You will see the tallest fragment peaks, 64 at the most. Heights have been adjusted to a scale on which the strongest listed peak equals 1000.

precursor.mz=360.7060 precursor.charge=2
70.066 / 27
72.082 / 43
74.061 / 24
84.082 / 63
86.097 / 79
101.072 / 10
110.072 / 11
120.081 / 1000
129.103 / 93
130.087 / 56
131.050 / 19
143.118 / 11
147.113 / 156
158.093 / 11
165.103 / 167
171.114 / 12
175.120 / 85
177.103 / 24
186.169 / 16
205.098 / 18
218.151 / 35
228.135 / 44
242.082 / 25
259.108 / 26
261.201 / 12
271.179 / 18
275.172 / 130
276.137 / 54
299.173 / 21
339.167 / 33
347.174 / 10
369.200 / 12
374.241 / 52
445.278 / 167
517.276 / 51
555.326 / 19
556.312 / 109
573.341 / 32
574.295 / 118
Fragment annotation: 72.082 imm V, 84.082 imm K-NH3, 101.072 imm Q, 120.081 imm F, 129.103 y1-H2O, 130.087 y1-NH3, 143.118 internal AV-CO, 147.113 y1, 171.114 internal AV, 218.151 y2, 228.135 internal AVG, 259.108 b2-NH3, 275.172 y3, 276.137 b2, 299.173 internal QAV, 347.174 b3, 374.241 y4, 445.278 y5, 556.312 y6-NH3, 573.341 y6, 574.295 b6
Suggested sequence: FQAVGAK (99%)
Mods: none | Calculated monoisotopic mass: 719.3966 Da | Cleavages seen: 6 of 6 | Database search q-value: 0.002 | Source protein: ATP-dependent zinc metalloprotease FtsH (ftsH1, A0ABY3Z1S7) | Measured neutral mass: 719.397 Da | Residues whose order the peaks leave open: none

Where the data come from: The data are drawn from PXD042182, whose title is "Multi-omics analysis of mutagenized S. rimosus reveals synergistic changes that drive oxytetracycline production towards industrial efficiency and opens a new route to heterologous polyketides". Organism: Streptomyces rimosus subsp. rimosus. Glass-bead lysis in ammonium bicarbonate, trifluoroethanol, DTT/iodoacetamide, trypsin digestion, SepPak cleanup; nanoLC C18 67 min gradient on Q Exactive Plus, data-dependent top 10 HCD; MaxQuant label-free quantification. Sample details: material: cells. Proteolysis: trypsin. The peak lists were processed by MaxQuant, which moves fragments of known charge to their 1+ m/z.